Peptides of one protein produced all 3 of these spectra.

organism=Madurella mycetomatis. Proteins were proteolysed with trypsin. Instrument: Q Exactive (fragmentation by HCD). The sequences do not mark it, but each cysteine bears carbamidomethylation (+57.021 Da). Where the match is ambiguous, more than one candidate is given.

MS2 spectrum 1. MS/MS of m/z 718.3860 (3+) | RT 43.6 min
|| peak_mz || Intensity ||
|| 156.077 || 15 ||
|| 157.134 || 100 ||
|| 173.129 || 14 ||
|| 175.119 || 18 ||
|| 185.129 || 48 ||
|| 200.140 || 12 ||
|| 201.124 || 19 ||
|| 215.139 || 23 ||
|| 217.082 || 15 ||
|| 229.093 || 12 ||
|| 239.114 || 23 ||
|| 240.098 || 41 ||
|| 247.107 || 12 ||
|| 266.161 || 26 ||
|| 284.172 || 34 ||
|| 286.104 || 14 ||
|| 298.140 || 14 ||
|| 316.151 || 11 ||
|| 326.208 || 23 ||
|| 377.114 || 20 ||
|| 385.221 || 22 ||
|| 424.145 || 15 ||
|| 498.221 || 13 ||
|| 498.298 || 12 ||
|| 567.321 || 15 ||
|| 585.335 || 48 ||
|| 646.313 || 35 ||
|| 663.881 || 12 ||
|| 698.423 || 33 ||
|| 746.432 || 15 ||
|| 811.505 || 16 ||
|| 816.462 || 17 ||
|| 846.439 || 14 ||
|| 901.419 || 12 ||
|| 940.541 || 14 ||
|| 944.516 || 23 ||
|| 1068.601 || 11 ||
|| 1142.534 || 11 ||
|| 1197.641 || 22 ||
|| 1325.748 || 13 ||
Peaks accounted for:
mz,ion
157.13,a2
173.13,internal-SL-CO
185.13,b2
200.14,internal-AK
201.12,internal-SL
215.14,internal-LT
239.11,internal-TH
266.16,y2-H2O
284.17,y2
298.14,internal-DSL-H2O
316.15,internal-DSL
385.22,y3
498.30,y4
567.32,y5-H2O
585.34,y5
698.42,y6
746.43,y13-H2O++
811.51,y7
940.54,y8
1068.60,y9
1197.64,y10
1325.75,y11
Putative peptide: ALEQDSLAKEQEIISLTHK, probability 0.99

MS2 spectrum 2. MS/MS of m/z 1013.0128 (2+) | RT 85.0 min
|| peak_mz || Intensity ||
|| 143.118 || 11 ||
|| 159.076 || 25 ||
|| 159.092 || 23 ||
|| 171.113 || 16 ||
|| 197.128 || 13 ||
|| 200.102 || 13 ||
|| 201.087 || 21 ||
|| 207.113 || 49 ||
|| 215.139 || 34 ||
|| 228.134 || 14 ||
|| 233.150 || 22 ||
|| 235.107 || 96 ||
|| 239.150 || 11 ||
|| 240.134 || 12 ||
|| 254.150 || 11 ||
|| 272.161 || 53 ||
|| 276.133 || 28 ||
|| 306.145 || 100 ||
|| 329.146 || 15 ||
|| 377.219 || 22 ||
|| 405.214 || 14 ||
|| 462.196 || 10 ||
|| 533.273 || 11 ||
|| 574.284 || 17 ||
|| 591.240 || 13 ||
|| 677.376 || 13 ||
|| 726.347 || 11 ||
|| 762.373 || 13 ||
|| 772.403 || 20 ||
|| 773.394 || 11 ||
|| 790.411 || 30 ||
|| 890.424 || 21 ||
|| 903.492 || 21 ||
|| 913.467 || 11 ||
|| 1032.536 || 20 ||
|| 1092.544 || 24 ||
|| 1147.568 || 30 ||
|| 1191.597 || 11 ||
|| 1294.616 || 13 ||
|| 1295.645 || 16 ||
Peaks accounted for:
mz,ion
143.12,internal-AV-CO
159.08,internal-GT
171.11,internal-AV
200.10,internal-QA
201.09,internal-AE
207.11,a2
215.14,y2-H2O
228.13,internal-VQ
233.15,y2
235.11,b2
272.16,y3-H2O
276.13,internal-FQ
306.15,b3
329.15,internal-QAE
377.22,a4
405.21,b4
462.20,internal-DFQA
533.27,b5
574.28,b10++
772.40,b7-H2O
790.41,b7
903.49,b8
1032.54,b9
1147.57,b10
Putative peptide: YAAVQKELEDFQAEIGTL, probability 0.99

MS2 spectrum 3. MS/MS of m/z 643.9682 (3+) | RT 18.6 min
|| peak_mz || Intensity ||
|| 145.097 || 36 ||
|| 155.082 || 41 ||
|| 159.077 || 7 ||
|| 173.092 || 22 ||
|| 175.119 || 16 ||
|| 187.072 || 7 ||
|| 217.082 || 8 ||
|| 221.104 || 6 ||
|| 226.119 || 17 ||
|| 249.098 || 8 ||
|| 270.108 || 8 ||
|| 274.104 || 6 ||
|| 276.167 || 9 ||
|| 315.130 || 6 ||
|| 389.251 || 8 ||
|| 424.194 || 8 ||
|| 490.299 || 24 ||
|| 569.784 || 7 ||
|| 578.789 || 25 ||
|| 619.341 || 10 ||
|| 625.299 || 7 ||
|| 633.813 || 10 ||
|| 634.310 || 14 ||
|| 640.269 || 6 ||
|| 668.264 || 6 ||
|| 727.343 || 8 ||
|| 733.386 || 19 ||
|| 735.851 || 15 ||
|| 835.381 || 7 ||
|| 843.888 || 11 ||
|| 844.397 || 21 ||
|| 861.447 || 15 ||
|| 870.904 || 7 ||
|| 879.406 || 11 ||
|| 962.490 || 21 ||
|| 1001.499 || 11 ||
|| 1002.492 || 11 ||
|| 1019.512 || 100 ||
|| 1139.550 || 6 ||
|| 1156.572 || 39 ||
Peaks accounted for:
mz,ion
145.10,a2
155.08,b2-H2O
159.08,internal-AS
173.09,b2
175.12,y1
187.07,internal-EG
217.08,internal-SE
226.12,b3-H2O
274.10,internal-SEG
276.17,y2
315.13,internal-GEQ
389.25,y3
424.19,internal-QHGT
490.30,y4
569.78,y10-H2O++
578.79,y10++
619.34,y5
633.81,y11-H2O++
634.31,y11-NH3++
727.34,y13-NH3++
733.39,y6
735.85,y13++
835.38,y15-NH3++
843.89,y15++
844.40,y15++ isotope
861.45,y7
879.41,y16++
962.49,y8
1001.50,y9-H2O
1002.49,y9-NH3
1019.51,y9
1139.55,y10-NH3
1156.57,y10
Putative peptide: ATASEGEQHGTQNETLTR, probability 0.99

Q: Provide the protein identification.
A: Tropomyosin-1 (MMYC01_205753, A0A175W2K5).

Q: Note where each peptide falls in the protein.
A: ALEQDSLAKEQEIISLTHK (31-49), ATASEGEQHGTQNETLTR (69-86), YAAVQKELEDFQAEIGTL (144-161).

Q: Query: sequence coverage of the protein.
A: Out of 161 residues, 55; that is 34%.